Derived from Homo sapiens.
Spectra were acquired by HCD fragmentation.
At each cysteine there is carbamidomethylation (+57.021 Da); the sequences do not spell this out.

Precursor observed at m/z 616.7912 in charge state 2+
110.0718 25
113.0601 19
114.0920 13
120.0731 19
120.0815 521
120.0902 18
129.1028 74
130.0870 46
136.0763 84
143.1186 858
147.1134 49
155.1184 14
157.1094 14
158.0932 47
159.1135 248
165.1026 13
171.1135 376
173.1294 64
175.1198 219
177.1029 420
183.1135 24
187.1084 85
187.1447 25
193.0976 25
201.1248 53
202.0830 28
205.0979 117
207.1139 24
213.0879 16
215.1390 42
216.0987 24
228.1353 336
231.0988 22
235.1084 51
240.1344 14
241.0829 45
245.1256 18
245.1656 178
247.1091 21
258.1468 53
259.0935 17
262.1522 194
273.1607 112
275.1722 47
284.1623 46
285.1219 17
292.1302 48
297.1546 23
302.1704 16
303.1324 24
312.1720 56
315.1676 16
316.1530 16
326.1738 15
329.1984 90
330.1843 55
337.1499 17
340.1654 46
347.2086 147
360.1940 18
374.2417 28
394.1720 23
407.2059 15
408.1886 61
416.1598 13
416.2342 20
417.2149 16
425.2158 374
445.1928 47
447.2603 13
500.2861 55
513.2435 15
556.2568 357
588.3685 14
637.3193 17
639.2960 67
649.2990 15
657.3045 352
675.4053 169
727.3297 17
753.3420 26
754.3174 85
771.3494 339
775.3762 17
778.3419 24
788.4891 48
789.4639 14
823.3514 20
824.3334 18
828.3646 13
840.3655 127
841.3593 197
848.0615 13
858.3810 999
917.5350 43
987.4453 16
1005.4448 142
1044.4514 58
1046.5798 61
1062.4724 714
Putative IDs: {"GLGFSNTMYSR": "99%"}
Modifications: none | Elemental formula: C53H81N15O17S | Calculated monoisotopic mass: 1231.5656 Da | Mass error: +1.9 ppm | Matched intensity: 73% | Bonds covered: 9 of 10 | Organism: Homo sapiens | Residues the ladder does not order: G1-L2
Labelled peaks: 120.0815 immonium F, 136.0763 immonium Y, 143.1186 a2, 157.1094 y1-H2O, 158.0932 y1-NH3, 171.1135 b2, 175.1198 y1, 177.1029 int(GF-CO), 202.0830 int(SN), 205.0979 int(GF), 207.1139 int(FS-CO), 216.0987 int(NT), 228.1353 b3, 235.1084 int(FS), 245.1256 y2-NH3, 262.1522 y2, 285.1219 int(SNT-H2O), 292.1302 int(GFS), 303.1324 int(SNT), 407.2059 y3-H2O, 408.1886 y3-NH3, 425.2158 y3, 556.2568 y4, 639.2960 y5-H2O, 657.3045 y5, 753.3420 y6-H2O, 754.3174 y6-NH3, 771.3494 y6, 840.3655 y7-H2O, 841.3593 y7-NH3, 858.3810 y7, 987.4453 y8-H2O, 1005.4448 y8, 1044.4514 y9-H2O, 1062.4724 y9